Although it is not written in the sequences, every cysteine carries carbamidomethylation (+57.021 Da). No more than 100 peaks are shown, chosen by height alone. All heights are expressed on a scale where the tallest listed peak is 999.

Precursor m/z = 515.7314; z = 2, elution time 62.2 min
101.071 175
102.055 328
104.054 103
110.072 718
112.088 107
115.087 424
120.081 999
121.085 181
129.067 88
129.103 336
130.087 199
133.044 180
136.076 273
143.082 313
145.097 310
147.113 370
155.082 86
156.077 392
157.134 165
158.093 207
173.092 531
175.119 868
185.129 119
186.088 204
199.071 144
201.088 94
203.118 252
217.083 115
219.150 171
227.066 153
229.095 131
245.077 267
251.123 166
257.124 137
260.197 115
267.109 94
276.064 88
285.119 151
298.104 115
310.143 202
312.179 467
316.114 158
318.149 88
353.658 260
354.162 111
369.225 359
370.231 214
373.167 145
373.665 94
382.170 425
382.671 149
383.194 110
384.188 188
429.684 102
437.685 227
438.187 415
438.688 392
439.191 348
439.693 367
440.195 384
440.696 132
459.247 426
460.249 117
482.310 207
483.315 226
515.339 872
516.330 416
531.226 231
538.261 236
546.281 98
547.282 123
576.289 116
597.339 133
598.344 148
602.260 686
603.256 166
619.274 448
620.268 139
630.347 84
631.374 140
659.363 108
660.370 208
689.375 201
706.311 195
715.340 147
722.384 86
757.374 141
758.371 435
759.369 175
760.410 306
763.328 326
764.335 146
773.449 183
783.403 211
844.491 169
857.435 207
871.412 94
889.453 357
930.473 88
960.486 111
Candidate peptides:
1. EDALAM[Oxidation]VEH [0.99]
Modified residues: oxidation on M6; Calculated monoisotopic mass: 1029.4437 Da; Mass error: +4.4 ppm; Bonds covered: 7 of 8; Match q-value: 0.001; Peptide ends: one end was not made by the enzyme; Order not fixed by the main ion series: E1-D2
Peak identities:
  110.072 immonium H
  602.260 y5
  156.077 y1
  102.055 a1
  245.077 b2
  538.261 y5-64
  531.226 y4
  384.188 y3
  316.114 b3
  227.066 b2-18
  285.119 y2
  715.340 y6
  298.104 b3-18
  217.083 a2
  104.054 immonium M
  267.109 y2-18
  722.384 y7-64

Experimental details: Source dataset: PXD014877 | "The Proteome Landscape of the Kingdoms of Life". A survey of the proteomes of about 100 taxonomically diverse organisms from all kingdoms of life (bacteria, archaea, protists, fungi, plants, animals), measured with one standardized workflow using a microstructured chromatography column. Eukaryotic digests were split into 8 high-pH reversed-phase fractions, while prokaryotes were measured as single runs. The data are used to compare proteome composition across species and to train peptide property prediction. Sample conditions: organism: Gallus gallus; fraction: high-pH fraction 7. Protein digestion was performed with trypsin. How were the spectra acquired? On Q Exactive, using HCD.